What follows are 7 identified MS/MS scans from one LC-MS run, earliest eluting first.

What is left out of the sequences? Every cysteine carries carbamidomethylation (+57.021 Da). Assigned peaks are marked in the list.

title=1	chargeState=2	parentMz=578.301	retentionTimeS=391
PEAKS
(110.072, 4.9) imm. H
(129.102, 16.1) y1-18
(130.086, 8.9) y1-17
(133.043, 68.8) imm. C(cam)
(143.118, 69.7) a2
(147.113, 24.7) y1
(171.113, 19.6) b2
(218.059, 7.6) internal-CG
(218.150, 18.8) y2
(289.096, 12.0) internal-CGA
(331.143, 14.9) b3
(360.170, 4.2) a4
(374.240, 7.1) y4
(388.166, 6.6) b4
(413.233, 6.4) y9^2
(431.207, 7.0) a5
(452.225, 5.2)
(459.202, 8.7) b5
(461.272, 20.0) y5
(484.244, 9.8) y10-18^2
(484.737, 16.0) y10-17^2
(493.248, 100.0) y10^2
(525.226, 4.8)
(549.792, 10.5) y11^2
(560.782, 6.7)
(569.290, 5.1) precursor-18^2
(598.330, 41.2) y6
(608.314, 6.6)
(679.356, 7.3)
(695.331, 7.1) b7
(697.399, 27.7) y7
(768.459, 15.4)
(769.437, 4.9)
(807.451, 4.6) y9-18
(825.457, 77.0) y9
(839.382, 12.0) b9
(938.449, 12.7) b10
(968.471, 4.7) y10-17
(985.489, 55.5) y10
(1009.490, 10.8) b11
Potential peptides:
  GLCGAVHSGVAK - 0.99
Precursor neutral mass: 1154.587 Da

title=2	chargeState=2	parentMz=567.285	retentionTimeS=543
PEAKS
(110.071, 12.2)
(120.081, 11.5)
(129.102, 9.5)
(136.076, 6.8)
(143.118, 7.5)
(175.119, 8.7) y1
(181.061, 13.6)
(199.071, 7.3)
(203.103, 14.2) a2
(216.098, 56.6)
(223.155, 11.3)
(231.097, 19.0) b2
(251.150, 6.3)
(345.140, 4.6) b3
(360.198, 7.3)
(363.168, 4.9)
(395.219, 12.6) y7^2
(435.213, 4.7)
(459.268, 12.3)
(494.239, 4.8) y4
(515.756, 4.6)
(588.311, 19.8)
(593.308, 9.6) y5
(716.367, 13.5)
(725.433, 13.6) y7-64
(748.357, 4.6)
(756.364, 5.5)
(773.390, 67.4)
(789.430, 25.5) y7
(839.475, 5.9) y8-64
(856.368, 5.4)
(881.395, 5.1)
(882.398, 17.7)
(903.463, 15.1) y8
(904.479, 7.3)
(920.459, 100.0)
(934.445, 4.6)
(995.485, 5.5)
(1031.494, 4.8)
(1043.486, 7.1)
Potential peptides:
  TENPVVM(+15.99)TAR - 0.99
Precursor neutral mass: 1132.555 Da
Further peaks fit a co-eluting peptide: SQFGQEVNAR/2 at m/z 568.28, with 216.10 [b2]; 360.20 [y3]; 363.17 [b3]; 459.27 [y4]; 588.31 [y5]; 716.37 [y6]; 773.39 [y7]; 920.46 [y8]

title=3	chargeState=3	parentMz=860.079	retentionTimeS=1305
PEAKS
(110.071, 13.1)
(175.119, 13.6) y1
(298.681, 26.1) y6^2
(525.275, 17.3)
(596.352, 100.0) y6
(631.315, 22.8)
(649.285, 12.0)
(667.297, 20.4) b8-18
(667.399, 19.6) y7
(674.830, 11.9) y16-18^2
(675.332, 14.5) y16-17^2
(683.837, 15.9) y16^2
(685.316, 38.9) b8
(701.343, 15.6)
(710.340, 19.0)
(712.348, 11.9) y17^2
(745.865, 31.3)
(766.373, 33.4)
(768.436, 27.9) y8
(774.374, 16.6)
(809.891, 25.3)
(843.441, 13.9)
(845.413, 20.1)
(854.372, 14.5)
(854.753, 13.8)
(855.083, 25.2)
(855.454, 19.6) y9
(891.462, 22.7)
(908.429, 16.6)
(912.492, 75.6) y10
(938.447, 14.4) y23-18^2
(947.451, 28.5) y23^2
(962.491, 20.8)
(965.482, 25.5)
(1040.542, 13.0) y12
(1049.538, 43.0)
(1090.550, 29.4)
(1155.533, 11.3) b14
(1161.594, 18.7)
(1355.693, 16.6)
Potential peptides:
  EGPGTAATPGGTASGPGGDGAGSTAPPGGLR - 0.90
Protein: Transporter (SLC6A4, A0A8D2ZEW8) | Precursor neutral mass: 2577.215 Da

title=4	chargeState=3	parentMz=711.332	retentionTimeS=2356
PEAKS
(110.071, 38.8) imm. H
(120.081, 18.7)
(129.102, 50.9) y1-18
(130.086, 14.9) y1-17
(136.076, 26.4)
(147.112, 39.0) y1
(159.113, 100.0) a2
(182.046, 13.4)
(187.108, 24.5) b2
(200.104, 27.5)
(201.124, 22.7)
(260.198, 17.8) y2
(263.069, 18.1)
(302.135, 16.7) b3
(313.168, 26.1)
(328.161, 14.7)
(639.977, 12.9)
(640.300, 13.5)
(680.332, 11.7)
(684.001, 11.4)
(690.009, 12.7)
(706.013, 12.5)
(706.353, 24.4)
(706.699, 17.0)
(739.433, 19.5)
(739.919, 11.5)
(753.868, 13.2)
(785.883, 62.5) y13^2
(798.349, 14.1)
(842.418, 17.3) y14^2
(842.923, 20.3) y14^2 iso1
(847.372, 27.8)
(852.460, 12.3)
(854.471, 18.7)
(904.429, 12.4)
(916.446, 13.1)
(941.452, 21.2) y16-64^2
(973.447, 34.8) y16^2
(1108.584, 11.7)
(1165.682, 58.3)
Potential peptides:
  SVDM(+15.99)LSDM(+15.99)LQEHDEPILK - 0.90
Precursor neutral mass: 2130.974 Da

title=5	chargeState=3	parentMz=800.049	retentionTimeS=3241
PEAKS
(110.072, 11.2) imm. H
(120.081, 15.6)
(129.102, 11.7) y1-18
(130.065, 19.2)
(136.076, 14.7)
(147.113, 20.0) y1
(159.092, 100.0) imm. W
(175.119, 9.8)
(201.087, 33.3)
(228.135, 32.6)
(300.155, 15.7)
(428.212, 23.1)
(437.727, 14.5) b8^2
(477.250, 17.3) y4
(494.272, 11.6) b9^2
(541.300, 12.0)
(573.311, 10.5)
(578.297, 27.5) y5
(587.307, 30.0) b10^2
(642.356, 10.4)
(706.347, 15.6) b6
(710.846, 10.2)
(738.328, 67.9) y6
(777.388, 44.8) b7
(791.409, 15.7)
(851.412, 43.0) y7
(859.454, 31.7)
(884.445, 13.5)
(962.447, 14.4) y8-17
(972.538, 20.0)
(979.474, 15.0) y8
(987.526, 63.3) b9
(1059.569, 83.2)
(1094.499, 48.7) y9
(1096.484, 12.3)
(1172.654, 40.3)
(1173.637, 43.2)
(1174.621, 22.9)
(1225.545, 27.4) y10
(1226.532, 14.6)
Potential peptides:
  TPLQHEAPLWMDQLCTGCIK - 0.99
Precursor neutral mass: 2397.125 Da
Further peaks fit a co-eluting peptide: AEVQISIDANEAIVK/2 at m/z 800.43, with 201.09 [b2]; 300.16 [b3]; 428.21 [b4]; 541.30 [b5]; 859.45 [y8]; 972.54 [y9]; 1059.57 [y10]; 1172.65 [y11]

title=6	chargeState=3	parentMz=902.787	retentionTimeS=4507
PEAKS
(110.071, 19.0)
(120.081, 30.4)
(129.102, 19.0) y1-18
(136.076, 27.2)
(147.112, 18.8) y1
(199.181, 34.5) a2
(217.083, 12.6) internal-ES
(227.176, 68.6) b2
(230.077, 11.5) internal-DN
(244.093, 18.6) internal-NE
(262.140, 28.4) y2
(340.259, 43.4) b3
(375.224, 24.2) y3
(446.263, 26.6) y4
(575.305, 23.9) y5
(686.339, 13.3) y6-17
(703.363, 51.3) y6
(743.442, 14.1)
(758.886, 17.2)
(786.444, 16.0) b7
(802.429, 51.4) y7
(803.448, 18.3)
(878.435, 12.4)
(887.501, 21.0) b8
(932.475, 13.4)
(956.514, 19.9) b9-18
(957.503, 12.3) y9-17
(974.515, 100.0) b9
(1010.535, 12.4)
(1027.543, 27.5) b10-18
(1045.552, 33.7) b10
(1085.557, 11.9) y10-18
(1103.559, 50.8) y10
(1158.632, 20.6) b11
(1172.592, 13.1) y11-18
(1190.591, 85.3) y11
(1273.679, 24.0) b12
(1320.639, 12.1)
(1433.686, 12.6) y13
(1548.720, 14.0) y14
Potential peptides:
  ILLLDM(+15.99)ATSALDNESEATVQEALDK - 0.99
Precursor neutral mass: 2705.339 Da

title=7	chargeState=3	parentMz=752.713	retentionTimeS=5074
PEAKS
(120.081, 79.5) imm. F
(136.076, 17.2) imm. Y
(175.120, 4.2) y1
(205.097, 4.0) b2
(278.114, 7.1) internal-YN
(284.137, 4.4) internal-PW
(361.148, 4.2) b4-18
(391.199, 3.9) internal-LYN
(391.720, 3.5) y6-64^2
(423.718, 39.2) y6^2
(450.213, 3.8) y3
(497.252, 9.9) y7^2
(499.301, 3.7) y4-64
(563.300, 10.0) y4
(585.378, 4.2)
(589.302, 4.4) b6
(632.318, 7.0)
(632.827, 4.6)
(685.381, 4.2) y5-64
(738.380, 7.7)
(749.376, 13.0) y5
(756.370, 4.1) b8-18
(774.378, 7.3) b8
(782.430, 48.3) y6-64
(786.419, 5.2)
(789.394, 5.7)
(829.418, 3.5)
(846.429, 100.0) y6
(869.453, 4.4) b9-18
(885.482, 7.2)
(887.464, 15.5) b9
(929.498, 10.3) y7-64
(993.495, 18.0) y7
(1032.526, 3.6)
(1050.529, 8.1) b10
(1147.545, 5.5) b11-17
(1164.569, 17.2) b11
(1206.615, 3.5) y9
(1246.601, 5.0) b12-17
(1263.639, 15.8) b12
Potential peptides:
  FGSSPLGQLYNVFPWLM(+15.99)QR - 0.99
Precursor neutral mass: 2255.117 Da

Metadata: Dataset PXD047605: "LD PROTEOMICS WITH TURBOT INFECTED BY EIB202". The sample material stems from Scophthalmus maximus. Recorded for this sample: material: liver lipid droplets; time: 48 hours post-injection; treatment: PBS injection (control). The protease used was trypsin. Acquisition details: instrument Q Exactive HF, fragmentation HCD.